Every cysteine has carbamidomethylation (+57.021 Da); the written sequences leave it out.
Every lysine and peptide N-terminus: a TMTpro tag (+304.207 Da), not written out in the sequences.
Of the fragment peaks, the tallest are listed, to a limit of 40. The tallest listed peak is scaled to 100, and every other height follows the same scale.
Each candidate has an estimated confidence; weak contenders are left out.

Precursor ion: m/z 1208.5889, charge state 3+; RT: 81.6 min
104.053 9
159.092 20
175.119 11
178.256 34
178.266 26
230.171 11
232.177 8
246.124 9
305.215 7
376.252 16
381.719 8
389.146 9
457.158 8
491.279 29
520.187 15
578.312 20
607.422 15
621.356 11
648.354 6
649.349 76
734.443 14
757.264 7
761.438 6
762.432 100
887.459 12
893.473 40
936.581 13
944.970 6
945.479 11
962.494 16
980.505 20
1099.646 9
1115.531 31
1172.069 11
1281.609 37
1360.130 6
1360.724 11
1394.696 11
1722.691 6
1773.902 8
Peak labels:
- y1, 175.119
- y2, 607.422
- y5, 936.581
- y6, 1099.646
- y8, 1360.724
- y13, 1773.902
- y13^2, 887.459
- y14^2, 944.970
- y17^2, 1115.531
- y18^2, 1172.069
- b1, 376.252
- b2, 491.279
- b3, 578.312
- b4, 649.349
- b5, 762.432
- b6, 893.473
- b7, 980.505
- b9, 1281.609
- b10, 1394.696
- b7-H2O, 962.494
- a4, 621.356
- a5, 734.443
- internal SWD, 389.146
- internal PEDD, 457.158
- internal MSWD, 520.187
- imm M, 104.053
- imm W, 159.092
- whole tag, 305.215
- y14^2 iso1, 945.479
Match: ADSAIMSWDIPEDDGGGEITCYSIEKR
Confidence: 0.99
Other candidates: none found
Chemical formula: C143[13C]14H245N35[15N]4O54S2 | Monoisotopic mass: 3622.7417 Da | Cleavages seen: 16 of 26 | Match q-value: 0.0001 | Source protein: Titin (Ttn, A2ASS6) | Observed mass: 3622.745 Da | Stretches of unproven order: W8-D9, P11-D13, G15-I19, T20-C21, S23-E25

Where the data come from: This sample is of Mus musculus origin. Experimental condition: material: heart. The peptides result from digestion with trypsin. Fragmentation by HCD; spectra measured on Orbitrap Fusion Lumos.